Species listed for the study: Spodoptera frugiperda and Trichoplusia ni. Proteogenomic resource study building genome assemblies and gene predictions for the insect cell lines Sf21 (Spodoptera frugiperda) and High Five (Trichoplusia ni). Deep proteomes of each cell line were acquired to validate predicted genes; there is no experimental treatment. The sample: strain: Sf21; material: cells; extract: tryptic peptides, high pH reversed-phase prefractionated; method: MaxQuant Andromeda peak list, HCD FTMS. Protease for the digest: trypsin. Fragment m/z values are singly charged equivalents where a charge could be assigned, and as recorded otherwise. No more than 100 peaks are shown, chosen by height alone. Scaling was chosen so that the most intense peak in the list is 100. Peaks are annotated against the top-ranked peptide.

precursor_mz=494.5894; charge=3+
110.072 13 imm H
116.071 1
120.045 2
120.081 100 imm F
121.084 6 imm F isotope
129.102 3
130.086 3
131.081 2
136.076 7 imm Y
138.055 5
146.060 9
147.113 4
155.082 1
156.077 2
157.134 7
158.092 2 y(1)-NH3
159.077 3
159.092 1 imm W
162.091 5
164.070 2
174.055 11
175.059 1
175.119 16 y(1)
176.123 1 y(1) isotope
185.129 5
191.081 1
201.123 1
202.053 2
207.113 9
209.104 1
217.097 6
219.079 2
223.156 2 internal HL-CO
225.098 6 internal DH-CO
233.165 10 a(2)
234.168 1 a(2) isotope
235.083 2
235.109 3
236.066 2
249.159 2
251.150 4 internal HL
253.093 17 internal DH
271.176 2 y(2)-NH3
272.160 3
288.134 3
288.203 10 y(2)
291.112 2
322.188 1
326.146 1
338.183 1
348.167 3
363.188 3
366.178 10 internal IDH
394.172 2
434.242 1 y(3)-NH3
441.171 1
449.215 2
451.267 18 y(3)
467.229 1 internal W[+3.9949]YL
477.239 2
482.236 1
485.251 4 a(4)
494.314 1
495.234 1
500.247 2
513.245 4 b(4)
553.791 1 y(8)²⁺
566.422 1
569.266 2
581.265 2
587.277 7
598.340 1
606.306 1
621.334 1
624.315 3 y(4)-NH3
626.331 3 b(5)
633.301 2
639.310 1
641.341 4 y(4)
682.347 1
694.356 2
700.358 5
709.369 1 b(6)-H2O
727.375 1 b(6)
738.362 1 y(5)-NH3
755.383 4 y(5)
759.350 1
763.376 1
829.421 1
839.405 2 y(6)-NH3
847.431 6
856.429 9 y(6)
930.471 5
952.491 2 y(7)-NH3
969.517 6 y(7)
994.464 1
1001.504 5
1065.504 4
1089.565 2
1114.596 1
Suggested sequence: FIDHLTNW[+3.9949]YLR - 90%
Formula: C70H100N18O18
Theoretical neutral mass: 1480.7463 Da
Mass error: +0.0 ppm
Share of listed intensity explained: 60%
Bond coverage: 8 of 10
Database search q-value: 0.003
Species: Spodoptera frugiperda